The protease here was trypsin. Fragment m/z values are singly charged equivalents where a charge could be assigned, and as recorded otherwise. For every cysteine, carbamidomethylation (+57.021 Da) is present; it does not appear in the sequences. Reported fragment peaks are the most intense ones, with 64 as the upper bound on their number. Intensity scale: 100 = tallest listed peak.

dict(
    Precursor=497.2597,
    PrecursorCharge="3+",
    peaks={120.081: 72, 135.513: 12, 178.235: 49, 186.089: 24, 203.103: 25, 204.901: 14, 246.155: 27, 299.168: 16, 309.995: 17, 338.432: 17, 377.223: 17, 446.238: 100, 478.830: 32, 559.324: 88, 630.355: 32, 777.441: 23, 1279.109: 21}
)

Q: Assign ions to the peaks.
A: 246.155 (y(2) +AR) | 446.238 (y(4) +AE) | 559.324 (y(5) +L) | 630.355 (y(6) +A) | 777.441 (y(7) +F) | 186.089 (b(2) +AN) | 299.168 (b(3) +L) | 120.081 (imm(F))

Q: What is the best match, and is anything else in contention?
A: ANLLDDAFALAEAR (99%)

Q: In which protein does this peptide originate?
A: Aminopeptidase (LOC113497103, A0A7E5VVH8, Trichoplusia ni), residues 638 to 651.

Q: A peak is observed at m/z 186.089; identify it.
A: At m/z 186.089 the ion is b(2), which denotes the first 2 residues (AN), charge 1+.